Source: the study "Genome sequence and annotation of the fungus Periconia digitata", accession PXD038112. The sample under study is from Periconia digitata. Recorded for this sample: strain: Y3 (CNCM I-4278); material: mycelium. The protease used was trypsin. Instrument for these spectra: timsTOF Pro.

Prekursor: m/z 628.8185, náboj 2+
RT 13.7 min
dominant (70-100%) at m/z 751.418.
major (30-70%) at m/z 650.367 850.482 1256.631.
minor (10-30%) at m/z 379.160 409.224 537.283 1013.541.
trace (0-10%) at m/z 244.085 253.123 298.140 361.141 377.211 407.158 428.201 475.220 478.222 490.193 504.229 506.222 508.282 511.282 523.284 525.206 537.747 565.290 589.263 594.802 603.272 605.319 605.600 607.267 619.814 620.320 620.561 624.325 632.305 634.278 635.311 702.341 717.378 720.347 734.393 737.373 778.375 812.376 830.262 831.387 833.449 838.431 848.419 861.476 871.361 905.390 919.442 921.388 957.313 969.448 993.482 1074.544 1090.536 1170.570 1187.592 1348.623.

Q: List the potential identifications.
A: AGDYVTLQPHR
Certainty: almost certain
Runners-up: none close

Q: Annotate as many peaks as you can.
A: 751.418 y6+; 1256.631 p+; 850.482 y7+; 650.367 y5+; 409.224 y3+; 537.283 y4+; 379.160 a4+; 1013.541 y8+; 506.222 b5+; 478.222 a5+; 702.341 b7-H2O+; 407.158 b4+; 589.263 b6-H2O+; 607.267 b6+; 720.347 b7+; 831.387 b8-NH3+; 734.393 y6-NH3+; 848.419 b8+; 833.449 y7-NH3+; 619.814 p-H2O++

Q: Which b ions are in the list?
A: b4, b5, b6, b7 and b8.

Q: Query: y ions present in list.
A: y3, y4, y5, y6, y7 and y8.

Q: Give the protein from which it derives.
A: Homoaconitase, mitochondrial (PDIGIT_LOCUS7065, A0A9W4XV40), residues 104 to 114.